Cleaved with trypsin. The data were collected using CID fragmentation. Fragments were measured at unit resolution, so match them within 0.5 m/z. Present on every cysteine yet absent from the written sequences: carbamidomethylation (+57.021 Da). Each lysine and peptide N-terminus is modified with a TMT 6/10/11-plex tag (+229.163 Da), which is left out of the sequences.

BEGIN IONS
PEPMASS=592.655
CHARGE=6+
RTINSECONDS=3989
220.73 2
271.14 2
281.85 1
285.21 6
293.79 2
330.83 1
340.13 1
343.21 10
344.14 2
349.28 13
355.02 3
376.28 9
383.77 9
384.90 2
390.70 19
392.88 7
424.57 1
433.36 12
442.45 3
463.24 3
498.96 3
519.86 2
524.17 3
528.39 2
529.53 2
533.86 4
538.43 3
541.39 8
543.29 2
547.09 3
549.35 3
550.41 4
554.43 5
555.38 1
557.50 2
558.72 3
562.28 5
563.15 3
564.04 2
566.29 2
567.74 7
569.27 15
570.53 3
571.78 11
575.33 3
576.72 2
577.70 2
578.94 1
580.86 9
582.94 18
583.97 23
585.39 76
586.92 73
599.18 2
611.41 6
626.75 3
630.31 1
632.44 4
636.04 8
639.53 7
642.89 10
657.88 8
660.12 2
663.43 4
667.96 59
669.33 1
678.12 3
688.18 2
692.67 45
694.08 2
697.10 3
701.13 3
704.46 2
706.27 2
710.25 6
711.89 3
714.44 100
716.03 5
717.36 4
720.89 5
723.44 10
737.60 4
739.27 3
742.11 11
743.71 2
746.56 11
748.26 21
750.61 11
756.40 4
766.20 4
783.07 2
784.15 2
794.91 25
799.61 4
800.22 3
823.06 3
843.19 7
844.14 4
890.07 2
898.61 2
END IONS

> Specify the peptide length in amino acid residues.
27 residues long.

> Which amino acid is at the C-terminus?
Lysine (K)

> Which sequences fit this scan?
IPEQSVLLLHACAHNPTGVDPRPEQWK, 0.99

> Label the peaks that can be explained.
y7++ or y13+++ at 585.39; y9++ at 692.67; b20+++ at 794.91; b3 at 569.27; b4++ at 349.28; b18+++ at 723.44; b1 at 343.21; y8++ at 642.89; y1 at 376.28; a3 at 541.39; y2 at 562.28

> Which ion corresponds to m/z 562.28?
m/z 562.28, ion y2, the last 2 residues (WK), charge 1+.

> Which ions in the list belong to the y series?
y1, y2, y8 and y9.

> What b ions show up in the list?
b1, b3, b4, b18 and b20.